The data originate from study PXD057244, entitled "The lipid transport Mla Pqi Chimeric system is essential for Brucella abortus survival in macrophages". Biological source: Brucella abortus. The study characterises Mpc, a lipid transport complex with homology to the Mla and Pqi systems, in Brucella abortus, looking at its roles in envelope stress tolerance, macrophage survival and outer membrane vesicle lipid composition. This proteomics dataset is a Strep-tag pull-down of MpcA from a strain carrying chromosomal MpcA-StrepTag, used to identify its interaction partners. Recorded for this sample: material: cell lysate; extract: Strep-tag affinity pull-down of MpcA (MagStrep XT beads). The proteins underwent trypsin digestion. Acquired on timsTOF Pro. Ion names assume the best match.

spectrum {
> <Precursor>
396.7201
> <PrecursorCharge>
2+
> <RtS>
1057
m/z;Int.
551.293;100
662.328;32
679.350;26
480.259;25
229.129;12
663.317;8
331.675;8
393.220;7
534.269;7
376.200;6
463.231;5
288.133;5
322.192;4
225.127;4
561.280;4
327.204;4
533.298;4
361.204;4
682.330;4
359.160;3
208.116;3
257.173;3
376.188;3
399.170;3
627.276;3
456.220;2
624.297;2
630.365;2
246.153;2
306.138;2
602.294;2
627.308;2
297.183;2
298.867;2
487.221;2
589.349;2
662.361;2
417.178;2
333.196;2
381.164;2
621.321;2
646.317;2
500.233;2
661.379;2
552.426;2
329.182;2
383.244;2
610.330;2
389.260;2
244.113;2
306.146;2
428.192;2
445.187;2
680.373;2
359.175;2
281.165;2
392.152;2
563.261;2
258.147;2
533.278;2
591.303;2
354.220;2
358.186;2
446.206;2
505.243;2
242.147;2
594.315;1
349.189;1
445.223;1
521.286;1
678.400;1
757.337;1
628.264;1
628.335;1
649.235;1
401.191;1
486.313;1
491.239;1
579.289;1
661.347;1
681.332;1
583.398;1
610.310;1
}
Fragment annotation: b(2)-NH3 (225.127); y(2)-NH3 (229.129); b(2) (242.147); y(2) (246.153); y(3)-NH3 (376.200); y(3) (393.220); y(4)-NH3 (463.231); y(4) (480.259); y(5)-H2O (533.278); y(5)-NH3 (534.269); y(5) (551.293); y(6)-H2O (661.347); y(6)-NH3 (662.328); y(6) (679.350)
ID: LQASFAR (99%)
PTMs: none | Formula: C35H57N11O10 | Calculated mass: 791.4290 Da | Explained intensity: 60% | Cleavages seen: 5 of 6 | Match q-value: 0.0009 | Taxon: Brucella abortus | Precursor neutral mass: 791.426 Da | Residues whose order the peaks leave open: A6-R7